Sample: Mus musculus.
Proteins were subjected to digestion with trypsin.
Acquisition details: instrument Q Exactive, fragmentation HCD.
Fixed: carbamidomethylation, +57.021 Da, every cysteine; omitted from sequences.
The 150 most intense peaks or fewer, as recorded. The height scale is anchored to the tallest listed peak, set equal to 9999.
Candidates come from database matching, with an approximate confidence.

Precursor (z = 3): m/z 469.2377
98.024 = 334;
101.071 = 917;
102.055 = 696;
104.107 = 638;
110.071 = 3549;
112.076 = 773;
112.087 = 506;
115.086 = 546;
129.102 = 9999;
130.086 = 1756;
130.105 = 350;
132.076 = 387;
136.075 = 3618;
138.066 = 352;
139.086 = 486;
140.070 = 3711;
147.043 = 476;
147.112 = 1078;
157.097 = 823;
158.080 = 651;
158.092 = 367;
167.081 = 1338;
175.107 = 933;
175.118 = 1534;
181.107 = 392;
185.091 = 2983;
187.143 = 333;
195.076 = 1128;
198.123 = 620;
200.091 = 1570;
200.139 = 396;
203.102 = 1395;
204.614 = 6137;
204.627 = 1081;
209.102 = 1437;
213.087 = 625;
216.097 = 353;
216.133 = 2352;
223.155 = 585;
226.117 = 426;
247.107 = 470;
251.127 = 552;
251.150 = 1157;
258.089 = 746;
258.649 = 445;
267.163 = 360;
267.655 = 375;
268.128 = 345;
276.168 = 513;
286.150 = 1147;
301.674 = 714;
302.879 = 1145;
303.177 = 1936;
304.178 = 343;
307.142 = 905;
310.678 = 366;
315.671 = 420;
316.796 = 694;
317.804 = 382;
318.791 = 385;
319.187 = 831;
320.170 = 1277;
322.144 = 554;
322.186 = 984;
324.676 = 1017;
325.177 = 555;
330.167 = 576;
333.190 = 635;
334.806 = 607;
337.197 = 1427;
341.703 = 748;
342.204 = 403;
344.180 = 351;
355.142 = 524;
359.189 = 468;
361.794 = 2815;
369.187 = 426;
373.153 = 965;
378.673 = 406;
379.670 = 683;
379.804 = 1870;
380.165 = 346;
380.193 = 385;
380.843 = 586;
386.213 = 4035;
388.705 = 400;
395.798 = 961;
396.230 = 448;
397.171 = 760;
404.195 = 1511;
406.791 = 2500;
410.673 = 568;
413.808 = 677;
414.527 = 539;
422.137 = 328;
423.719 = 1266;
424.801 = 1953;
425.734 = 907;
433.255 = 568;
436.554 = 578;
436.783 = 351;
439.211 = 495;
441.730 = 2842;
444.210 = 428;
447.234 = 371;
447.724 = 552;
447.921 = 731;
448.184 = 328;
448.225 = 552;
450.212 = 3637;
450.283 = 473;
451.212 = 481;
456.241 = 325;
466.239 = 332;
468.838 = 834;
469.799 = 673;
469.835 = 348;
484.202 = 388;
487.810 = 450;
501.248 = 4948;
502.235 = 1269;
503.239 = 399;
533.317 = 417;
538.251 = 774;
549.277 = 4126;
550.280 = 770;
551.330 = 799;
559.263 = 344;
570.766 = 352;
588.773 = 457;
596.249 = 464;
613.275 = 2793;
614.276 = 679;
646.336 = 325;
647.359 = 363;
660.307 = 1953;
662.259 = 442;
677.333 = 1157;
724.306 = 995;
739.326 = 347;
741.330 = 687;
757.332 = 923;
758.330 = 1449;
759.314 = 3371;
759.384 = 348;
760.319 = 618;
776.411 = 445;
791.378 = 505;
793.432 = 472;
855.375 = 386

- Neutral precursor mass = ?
  Using (m/z − 1.00728) × 3, the mass is 1404.691 Da.

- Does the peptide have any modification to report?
  Yes. On the peptide: oxidation on M9.

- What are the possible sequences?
  KAHLTNQYM(+15.99)QR 0.99

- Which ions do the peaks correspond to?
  [(101.071, "immonium Q"), (110.071, "immonium H"), (112.087, "immonium R-NH3"), (136.075, "immonium Y"), (158.092, "y1-NH3"), (175.118, "y1"), (200.139, "b2"), (267.163, "b5-H2O²⁺"), (267.655, "b5-NH3²⁺"), (276.168, "b5²⁺"), (286.150, "y2-NH3"), (303.177, "y2"), (304.178, "y2+i"), (307.142, "y4²⁺"), (319.187, "b3-H2O"), (320.170, "b3-NH3"), (322.186, "int. AHL"), (324.676, "b6-NH3²⁺"), (325.177, "b6-NH3²⁺+i"), (333.190, "b6²⁺"), (337.197, "b3"), (386.213, "y3-CH4SO"), (388.705, "b7-NH3²⁺"), (433.255, "b4-NH3"), (450.212, "y3"), (450.283, "b4"), (451.212, "y3+i"), (466.239, "int. HLTN"), (533.317, "b5-H2O"), (549.277, "y4-CH4SO"), (550.280, "y4-CH4SO+i"), (551.330, "b5"), (596.249, "y4-NH3"), (613.275, "y4"), (614.276, "y4+i"), (647.359, "b6-H2O"), (677.333, "y5-CH4SO"), (724.306, "y5-NH3"), (741.330, "y5"), (776.411, "b7-NH3"), (791.378, "y6-CH4SO"), (793.432, "b7"), (855.375, "y6")]

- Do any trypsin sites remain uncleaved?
  1 missed: after K1.

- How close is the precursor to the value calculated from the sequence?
  Calculated m/z: 469.2383; error: -1.4 ppm.